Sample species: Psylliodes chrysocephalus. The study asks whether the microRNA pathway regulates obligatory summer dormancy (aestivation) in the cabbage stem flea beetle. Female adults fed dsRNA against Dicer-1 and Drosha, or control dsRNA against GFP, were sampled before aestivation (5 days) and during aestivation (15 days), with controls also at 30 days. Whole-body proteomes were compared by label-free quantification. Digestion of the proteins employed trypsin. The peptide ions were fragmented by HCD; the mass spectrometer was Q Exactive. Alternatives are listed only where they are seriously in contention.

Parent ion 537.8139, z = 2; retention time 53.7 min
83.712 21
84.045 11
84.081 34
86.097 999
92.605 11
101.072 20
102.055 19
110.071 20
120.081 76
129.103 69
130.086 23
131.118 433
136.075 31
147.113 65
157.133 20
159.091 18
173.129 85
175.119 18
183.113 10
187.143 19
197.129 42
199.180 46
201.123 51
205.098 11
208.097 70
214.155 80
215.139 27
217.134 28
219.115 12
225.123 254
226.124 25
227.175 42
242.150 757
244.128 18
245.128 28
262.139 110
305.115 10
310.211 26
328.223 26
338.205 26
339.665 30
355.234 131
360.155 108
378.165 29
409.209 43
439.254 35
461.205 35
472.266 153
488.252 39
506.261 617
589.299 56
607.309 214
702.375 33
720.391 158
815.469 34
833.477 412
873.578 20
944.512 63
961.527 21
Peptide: LQLLTPFDK
Match confidence: confident
Other possibilities: -
Error: +1.1 ppm; Protein's organism: Psylliodes chrysocephalus
Ions assigned: 84.045 imm Q-NH3 | 84.081 imm K-NH3 | 86.097 imm L/I | 101.072 imm Q | 120.081 imm F | 129.103 y_1-H2O | 130.086 y_1-NH3 | 147.113 y_1 | 187.143 int. LT-CO | 197.129 int. LT-H2O | 199.180 int. LL-CO | 214.155 a_2 | 215.139 int. LT | 217.134 int. PF-CO | 225.123 b_2-NH3 | 227.175 int. LL | 242.150 b_2 | 244.128 y_2-H2O | 245.128 int. PF | 262.139 y_2 | 310.211 int. LLT-H2O | 328.223 int. LLT | 338.205 b_3-NH3 | 355.234 b_3 | 360.155 int. PFD | 409.209 y_3 | 461.205 int. TPFD | 472.266 y_8-H2O++ | 488.252 y_4-H2O | 506.261 y_4 | 589.299 y_5-H2O | 607.309 y_5 | 702.375 y_6-H2O | 720.391 y_6 | 815.469 y_7-H2O | 833.477 y_7 | 944.512 y_8-NH3 | 961.527 y_8